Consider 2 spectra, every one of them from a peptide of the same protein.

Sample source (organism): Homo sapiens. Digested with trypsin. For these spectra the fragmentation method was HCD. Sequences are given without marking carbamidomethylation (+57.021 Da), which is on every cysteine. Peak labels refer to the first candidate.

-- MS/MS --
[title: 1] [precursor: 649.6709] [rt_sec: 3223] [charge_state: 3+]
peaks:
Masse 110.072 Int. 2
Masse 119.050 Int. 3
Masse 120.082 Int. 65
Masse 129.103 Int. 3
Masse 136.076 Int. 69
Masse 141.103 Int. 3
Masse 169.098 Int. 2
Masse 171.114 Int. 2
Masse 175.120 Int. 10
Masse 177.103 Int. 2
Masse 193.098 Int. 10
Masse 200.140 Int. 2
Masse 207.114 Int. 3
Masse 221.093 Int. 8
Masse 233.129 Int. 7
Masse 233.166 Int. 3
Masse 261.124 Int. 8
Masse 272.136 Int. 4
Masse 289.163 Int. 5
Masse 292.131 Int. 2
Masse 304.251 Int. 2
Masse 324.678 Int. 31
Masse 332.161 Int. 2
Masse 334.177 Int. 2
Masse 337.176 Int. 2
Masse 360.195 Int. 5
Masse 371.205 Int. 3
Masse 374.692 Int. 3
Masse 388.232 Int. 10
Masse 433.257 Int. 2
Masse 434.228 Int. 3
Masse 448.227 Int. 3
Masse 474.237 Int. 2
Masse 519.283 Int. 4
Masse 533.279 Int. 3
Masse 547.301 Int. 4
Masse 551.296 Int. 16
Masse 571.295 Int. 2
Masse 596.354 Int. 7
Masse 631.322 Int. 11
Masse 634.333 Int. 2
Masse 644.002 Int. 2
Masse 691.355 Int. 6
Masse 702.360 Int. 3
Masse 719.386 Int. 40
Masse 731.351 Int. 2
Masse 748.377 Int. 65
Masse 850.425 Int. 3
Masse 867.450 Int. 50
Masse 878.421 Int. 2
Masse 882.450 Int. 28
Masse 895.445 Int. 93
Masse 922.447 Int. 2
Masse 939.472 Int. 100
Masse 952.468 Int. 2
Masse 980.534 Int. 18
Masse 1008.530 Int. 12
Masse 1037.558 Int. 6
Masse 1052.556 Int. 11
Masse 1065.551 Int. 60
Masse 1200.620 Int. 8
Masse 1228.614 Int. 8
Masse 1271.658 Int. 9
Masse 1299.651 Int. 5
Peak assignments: y1 +R = 175.120; y2 +N = 289.163; y3 +V = 388.232; y4 +Y = 551.296; y5++ +P = 324.678; y6 +A = 719.386; y6++ = 360.195; y7 +Y = 882.450; y8 +G = 939.472; y9 +I = 1052.556; b3 +RYL = 433.257; b4 +N = 547.301; b5 +S = 634.333; b6 +G = 691.355; b7 +G = 748.377; b7++ = 374.692; b8 +F = 895.445; b8++ = 448.227; b9 +I = 1008.530; b10 +G = 1065.551; b10++ = 533.279; b11 +Y = 1228.614; b12 +A = 1299.651; y2-NH3 = 272.136; y3-NH3 = 371.205; y5-NH3 = 631.322; y6-NH3 = 702.360; y8-NH3 = 922.447; b6-H2O++ = 337.176; b7-NH3 = 731.351; b8-NH3 = 878.421; a8 = 867.450; a9 = 980.534; a10 = 1037.558; a11 = 1200.620; a12 = 1271.658; int(AP-CO) = 141.103; int(AP) = 169.098; int(IG) = 171.114; int(GY-CO) = 193.098; int(GY) = 221.093; int(PY-CO) = 233.129; int(PY) = 261.124; int(GYA) = 292.131; int(YAP) = 332.161; int(IGY) = 334.177; int(PYVN) = 474.237; imm. F = 120.082; imm. Y = 136.076
Proposed peptides:
1. RYLNSGGFIGYAPYVNR (firm)

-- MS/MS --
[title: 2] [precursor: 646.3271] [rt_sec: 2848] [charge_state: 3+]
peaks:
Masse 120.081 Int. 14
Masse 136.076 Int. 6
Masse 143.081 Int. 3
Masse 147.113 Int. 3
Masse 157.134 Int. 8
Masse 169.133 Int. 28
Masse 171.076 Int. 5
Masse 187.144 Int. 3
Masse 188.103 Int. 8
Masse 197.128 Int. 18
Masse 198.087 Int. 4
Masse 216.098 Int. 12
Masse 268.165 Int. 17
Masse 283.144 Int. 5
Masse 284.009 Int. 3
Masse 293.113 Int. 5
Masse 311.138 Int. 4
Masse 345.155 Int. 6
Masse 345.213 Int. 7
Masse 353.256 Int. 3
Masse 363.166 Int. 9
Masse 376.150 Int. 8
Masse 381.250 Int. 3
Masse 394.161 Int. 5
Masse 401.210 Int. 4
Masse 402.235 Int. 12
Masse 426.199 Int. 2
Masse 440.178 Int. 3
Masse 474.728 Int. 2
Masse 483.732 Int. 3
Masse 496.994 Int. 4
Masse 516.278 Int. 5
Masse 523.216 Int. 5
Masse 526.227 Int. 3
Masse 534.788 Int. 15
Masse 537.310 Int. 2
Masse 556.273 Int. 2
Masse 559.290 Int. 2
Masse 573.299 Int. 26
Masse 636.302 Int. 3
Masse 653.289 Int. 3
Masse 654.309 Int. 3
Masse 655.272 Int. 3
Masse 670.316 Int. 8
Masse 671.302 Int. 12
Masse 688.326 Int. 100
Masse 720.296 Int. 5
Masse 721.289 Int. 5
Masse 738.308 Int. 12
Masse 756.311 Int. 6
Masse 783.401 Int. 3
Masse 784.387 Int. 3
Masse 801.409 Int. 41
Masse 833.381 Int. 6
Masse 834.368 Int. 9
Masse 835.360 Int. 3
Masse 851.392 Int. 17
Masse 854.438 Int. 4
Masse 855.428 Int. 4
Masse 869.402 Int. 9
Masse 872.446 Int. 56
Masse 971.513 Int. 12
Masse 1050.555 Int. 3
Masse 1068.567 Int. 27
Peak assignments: y1 +K = 147.113; y3 +PT = 345.213; y4 +G = 402.235; y5 +N = 516.278; y6 +G = 573.299; y7 +N(+0.98) = 688.326; y8 +I = 801.409; y8++ = 401.210; y9 +A = 872.446; y10 +V = 971.513; y11 +P = 1068.567; y11++ = 534.788; b2 +NT = 216.098; b3 +F = 363.166; b4 +Y = 526.227; b5 +E = 655.272; b7 +TL = 869.402; y6-NH3 = 556.273; y7-H2O = 670.316; y7-NH3 = 671.302; y8-H2O = 783.401; y8-NH3 = 784.387; y9-H2O = 854.438; y9-NH3 = 855.428; y11-H2O = 1050.555; b2-H2O = 198.087; b3-H2O = 345.155; b6-H2O = 738.308; b7-H2O = 851.392; a2 = 188.103; int(PV-CO) = 169.133; int(PV) = 197.128; int(PVA) = 268.165; int(FY-CO) = 283.144; int(YE) = 293.113; int(FY) = 311.138; int(YET-H2O) = 376.150; int(LPVA) = 381.250; int(YET) = 394.161; int(FYE) = 440.178; imm. F = 120.081; imm. Y = 136.076
Proposed peptides:
1. NTFYETLPVAIN(+0.98)GNGPTK (firm)

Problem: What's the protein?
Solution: Procollagen-lysine,2-oxoglutarate 5-dioxygenase 2 (PLOD2, O00469).

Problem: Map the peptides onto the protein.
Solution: RYLNSGGFIGYAPYVNR (162-178), NTFYETLPVAINGNGPTK (242-259).

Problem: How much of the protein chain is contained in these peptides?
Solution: 35/737 residues (5%).